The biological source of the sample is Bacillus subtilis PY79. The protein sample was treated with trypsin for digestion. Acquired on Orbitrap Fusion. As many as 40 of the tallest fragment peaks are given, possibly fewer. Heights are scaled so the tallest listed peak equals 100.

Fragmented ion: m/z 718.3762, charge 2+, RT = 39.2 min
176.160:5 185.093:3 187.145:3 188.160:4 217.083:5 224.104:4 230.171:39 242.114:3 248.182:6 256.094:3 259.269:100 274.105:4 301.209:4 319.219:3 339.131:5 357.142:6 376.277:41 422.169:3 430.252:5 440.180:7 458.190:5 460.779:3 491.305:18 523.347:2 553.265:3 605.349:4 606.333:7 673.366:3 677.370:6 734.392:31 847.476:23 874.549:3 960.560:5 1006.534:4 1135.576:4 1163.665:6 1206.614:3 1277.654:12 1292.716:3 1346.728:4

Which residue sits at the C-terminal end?
The residue is lysine (K).

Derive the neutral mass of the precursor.
1434.738 Da [(m/z − 1.00728) × 2].

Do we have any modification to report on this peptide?
Yes, this peptide carries a TMT 6/10/11-plex tag on K12.

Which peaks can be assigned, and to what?
  376.277 y1 +K[+229.1629]
  491.305 y2 +D
  606.333 y3 +D
  677.370 y4 +A
  734.392 y5 +G
  847.476 y6 +L
  960.560 y7 +I
  217.083 b2 +TD
  274.105 b3 +G
  256.094 b3-H2O
  357.142 b4-H2O
  458.190 b5-H2O
  230.171 tag ion

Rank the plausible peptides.
TDGTTILGADDK[+229.1629] (prob. 0.99)

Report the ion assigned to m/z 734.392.
What appears at m/z 734.392 is y5, namely the last 5 residues (GADDK), charge 1+.

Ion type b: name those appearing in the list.
b2 and b3.

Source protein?
Uncharacterized protein YqjE (yqjE, P54542), residues 97 to 108.